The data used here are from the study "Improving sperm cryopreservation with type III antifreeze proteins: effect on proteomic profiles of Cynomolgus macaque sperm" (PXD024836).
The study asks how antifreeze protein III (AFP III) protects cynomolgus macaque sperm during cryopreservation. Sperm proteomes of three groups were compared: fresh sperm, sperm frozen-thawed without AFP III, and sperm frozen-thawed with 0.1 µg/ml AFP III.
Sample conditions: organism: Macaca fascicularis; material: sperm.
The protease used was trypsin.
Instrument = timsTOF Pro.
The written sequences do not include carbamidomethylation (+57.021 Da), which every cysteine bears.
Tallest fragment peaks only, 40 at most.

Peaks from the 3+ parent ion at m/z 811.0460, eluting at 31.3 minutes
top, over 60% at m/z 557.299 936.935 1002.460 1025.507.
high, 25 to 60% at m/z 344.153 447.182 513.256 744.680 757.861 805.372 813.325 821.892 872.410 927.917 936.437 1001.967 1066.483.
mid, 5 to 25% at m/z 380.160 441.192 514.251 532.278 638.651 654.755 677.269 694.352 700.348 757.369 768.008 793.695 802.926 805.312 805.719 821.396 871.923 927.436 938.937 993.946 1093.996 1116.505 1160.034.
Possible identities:
  LSVEMETQNATTTPAYHPVDAR 90%
Modified residues: none
Chemical formula: C103H163N29O37S
Theoretical neutral mass: 2430.1485 Da
Share of listed intensity explained: 44%
Order taken from the database: L1-V3, A10-T13, P14-Y16, P18-R22
Peak labels: y3-NH3 344.153; y9++ 513.256; y5 557.299; y6 694.352; y13++ 700.348; y14++ 757.369; p-NH3+++ 805.372; y15++ 821.396; y16++ 871.923; y17-H2O++ 927.436; y17-NH3++ 927.917; y17++ 936.437; y17++ isotope 936.935; y18++ 1001.967; y9 1025.507; y19++ 1066.483